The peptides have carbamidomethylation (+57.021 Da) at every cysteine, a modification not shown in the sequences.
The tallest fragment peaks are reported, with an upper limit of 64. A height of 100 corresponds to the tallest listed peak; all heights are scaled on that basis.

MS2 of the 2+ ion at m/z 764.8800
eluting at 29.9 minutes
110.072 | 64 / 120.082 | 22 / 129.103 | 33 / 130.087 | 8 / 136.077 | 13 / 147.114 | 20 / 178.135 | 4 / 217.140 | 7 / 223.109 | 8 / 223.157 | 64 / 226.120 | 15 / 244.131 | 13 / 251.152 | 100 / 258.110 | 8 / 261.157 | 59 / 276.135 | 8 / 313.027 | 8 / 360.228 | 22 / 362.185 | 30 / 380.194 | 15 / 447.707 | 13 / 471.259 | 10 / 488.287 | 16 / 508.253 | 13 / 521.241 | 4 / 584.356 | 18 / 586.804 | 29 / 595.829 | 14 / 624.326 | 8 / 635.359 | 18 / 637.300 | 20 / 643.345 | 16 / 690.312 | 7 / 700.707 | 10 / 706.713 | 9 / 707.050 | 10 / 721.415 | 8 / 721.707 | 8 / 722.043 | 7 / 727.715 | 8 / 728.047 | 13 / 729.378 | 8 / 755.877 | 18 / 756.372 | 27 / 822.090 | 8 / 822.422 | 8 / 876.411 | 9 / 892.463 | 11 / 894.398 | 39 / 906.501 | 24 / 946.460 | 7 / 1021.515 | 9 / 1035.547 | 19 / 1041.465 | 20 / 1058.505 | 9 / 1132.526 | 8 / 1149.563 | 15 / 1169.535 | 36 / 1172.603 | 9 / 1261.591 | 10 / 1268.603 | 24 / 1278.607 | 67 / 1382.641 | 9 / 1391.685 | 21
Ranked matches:
1. HLEQEQEFQVNK, probability 0.99
Modifications: none
Theoretical neutral mass: 1527.7318 Da
Error: +8.9 ppm
Organism: Homo sapiens
Explained peaks: 110.072 (immonium H) | 120.082 (immonium F) | 129.103 (y(1)-H2O) | 130.087 (y(1)-NH3) | 147.114 (y(1)) | 223.157 (a(2)) | 244.131 (y(2)-NH3) | 251.152 (b(2)) | 258.110 (int EQ) | 261.157 (y(2)) | 276.135 (int FQ) | 360.228 (y(3)) | 362.185 (b(3)-H2O) | 380.194 (b(3)) | 447.707 (b(7)^2) | 471.259 (y(4)-NH3) | 488.287 (y(4)) | 508.253 (b(4)) | 521.241 (b(8)^2) | 635.359 (y(5)) | 637.300 (b(5)) | 755.877 (p-H2O^2) | 756.372 (p-NH3^2) | 892.463 (y(7)) | 894.398 (b(7)) | 1021.515 (y(8)) | 1041.465 (b(8)) | 1132.526 (y(9)-NH3) | 1149.563 (y(9)) | 1169.535 (b(9)) | 1261.591 (y(10)-NH3) | 1268.603 (b(10)) | 1278.607 (y(10)) | 1382.641 (b(11)) | 1391.685 (y(11))

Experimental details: The origin of the sample is Homo sapiens. Fragmentation technique: HCD.